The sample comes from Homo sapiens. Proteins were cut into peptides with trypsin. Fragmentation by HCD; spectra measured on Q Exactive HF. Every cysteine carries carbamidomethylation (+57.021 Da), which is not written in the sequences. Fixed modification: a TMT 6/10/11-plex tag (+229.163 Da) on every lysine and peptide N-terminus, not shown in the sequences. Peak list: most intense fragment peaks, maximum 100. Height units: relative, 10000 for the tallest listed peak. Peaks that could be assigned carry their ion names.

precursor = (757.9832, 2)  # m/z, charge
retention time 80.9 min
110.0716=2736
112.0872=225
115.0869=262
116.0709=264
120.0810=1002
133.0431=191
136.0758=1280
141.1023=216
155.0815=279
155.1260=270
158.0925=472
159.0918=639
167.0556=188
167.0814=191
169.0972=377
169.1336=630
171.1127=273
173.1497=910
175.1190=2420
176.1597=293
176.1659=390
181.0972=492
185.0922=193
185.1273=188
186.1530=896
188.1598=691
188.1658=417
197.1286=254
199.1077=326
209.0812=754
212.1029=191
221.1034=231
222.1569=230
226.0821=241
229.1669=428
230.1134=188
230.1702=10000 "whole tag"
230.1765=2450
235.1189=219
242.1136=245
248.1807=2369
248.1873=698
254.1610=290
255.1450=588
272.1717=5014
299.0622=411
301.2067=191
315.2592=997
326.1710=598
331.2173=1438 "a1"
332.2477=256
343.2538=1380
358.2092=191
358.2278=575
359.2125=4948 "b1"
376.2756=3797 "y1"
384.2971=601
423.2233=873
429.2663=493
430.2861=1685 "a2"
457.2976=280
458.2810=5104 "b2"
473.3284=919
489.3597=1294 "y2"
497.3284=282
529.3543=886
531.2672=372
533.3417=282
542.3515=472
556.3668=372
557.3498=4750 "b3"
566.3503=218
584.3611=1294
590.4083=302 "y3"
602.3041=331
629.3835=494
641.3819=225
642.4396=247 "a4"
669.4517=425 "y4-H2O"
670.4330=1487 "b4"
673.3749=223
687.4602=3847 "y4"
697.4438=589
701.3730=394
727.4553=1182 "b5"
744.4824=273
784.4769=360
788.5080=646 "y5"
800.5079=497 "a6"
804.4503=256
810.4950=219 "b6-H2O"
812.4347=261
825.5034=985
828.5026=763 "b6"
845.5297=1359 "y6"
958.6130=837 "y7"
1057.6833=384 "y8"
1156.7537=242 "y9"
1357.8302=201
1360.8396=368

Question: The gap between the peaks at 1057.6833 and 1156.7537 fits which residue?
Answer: Gap of 99.0704 observed, consistent with residue mass 99.0684 for valine (V).

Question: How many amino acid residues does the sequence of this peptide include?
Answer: Peptide length = 10 residues.

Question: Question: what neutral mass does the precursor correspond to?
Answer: Taking the proton mass 1.00728 off the m/z and then multiplying by 2 gives 1513.952 Da.

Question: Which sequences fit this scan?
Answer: EVVIGTPTLK [high, 99%]